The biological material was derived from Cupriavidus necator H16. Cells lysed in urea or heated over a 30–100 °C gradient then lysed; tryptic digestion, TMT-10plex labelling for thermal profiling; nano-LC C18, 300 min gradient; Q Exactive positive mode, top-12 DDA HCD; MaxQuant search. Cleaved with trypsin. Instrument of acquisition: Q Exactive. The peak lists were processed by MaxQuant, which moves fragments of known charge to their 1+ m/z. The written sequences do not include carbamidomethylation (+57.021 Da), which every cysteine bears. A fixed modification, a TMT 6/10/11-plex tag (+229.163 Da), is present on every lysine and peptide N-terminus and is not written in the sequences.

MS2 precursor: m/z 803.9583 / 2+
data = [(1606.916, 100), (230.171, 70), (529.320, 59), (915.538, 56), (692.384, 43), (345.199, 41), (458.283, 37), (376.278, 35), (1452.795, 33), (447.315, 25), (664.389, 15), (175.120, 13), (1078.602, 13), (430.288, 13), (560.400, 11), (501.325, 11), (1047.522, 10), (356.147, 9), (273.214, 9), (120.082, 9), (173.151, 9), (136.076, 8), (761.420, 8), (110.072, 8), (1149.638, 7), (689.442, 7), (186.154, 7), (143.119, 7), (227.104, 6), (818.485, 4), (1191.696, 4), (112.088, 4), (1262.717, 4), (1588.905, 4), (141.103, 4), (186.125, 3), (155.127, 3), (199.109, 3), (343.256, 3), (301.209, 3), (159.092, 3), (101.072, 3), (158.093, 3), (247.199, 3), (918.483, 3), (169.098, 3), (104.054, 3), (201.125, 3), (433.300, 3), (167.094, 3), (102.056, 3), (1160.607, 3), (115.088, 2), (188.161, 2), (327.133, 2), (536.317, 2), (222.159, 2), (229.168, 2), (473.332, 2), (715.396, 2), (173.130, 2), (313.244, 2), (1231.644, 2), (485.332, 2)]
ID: DLAYPEEIAK [0.99]
Mods: only the fixed ones | Elemental formula: C68[13C]8H121N13[15N]2O22 | Calculated monoisotopic mass: 1605.9020 Da | Matched intensity: 77% | Bonds covered: 9 of 9 | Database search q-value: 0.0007 | Taxon: Cupriavidus necator
Assigned peaks: 1606.92 is precursor, 230.17 is intact tag, 529.32 is b3, 915.54 is y6, 692.38 is b4, 345.20 is b1, 458.28 is b2, 376.28 is y1, 447.32 is y2, 664.39 is a4, 1078.60 is y7, 430.29 is a2, 560.40 is y3, 501.33 is a3, 1047.52 is b7, 356.15 is internal PEE, 136.08 is Y immonium, 1149.64 is y8, 689.44 is y4, 227.10 is internal PE, 818.49 is y5, 1262.72 is y9, 199.11 is internal PE-CO, 918.48 is b6, 102.06 is E immonium, 1160.61 is b8, 1231.64 is b9